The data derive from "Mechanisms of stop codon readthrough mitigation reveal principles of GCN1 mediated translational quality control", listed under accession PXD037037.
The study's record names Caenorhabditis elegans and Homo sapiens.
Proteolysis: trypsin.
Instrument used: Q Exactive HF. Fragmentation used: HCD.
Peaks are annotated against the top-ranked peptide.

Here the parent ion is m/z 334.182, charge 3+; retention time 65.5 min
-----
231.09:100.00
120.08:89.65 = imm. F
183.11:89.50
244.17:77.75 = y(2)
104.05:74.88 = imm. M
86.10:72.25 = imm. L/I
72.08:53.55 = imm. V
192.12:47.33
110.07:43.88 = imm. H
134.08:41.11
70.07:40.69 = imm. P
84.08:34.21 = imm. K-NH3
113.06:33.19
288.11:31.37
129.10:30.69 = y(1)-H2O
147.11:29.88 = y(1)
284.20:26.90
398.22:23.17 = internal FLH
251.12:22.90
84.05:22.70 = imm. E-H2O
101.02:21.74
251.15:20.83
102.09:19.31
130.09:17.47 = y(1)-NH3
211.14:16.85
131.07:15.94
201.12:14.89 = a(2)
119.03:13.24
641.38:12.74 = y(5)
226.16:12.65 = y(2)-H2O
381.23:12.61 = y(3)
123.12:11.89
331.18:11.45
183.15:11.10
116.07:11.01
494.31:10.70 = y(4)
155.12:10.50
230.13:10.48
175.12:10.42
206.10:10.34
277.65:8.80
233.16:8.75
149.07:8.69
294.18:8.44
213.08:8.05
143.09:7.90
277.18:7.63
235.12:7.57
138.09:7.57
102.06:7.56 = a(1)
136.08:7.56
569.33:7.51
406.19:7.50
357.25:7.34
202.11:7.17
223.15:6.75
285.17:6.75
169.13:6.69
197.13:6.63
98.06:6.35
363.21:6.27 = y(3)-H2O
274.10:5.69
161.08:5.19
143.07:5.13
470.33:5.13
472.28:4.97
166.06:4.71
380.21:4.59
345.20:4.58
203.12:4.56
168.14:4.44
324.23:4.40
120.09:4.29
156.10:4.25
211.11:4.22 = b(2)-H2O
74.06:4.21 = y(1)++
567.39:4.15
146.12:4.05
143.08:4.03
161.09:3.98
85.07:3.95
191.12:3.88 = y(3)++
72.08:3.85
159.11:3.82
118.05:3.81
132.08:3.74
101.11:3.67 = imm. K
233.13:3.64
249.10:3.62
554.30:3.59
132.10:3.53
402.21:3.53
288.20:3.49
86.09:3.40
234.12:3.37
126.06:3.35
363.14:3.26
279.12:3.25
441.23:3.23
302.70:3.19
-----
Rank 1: EVMFLHPK
Probability correct: 99%
Elemental formula: C47H73N11O11S
Monoisotopic mass: 999.5212 Da
Bond coverage: 5 of 7
Protein's organism: Caenorhabditis elegans
Measured neutral mass: 999.524 Da
Order not fixed by the main ion series: E1-M3